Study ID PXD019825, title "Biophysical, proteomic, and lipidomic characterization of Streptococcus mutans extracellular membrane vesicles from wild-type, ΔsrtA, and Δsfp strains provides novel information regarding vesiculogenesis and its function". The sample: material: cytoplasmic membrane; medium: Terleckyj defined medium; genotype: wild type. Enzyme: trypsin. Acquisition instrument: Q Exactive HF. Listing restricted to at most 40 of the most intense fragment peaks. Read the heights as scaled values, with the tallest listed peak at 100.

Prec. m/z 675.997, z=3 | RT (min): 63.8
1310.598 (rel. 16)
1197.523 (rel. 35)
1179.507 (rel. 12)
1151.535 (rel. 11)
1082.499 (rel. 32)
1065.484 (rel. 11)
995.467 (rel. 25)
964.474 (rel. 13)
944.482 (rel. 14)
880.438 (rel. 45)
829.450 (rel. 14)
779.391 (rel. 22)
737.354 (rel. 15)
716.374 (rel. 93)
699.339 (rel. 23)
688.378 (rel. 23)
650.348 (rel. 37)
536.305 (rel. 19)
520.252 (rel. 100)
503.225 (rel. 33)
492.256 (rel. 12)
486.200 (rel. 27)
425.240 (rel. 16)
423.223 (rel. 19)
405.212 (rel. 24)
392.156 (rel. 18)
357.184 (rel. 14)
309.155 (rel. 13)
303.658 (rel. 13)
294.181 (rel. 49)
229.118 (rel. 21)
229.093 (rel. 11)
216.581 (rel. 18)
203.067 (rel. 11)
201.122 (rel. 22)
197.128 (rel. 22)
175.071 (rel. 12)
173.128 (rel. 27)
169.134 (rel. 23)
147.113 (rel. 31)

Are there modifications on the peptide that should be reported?
No modification to report.

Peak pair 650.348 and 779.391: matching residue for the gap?
Delta = 129.043; match: glutamate (E) (residue mass 129.043).

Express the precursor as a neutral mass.
First m/z − 1.00728, then × 3: 2024.969 Da.

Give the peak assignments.
y1 +K at 147.11, y2 +F at 294.18, y3 +E at 423.22, y4 +L at 536.31, y5 +N at 650.35, y6 +E at 779.39, y7 +T at 880.44, y8 +D at 995.47, y9 +S at 1082.50, y10 +D at 1197.52, y11 +L at 1310.60, b3 +KNN at 357.18, b4 +Y at 520.25, b5²⁺ +P at 309.16, b6 +V at 716.37, b7 +L at 829.45, b8 +D at 944.48, y3-H2O at 405.21, y10-H2O at 1179.51, b4-NH3 at 503.23, b6-NH3 at 699.34, a4 at 492.26, a6 at 688.38, internal-PV-CO at 169.13, internal-DS-CO at 175.07, internal-PV at 197.13, internal-LD-CO at 201.12, internal-DS at 203.07, internal-NN at 229.09, internal-LD at 229.12, internal-NNY at 392.16, internal-PVLD at 425.24

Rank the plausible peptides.
- KNNYPVLDSDTENLEFK (confidence 99%)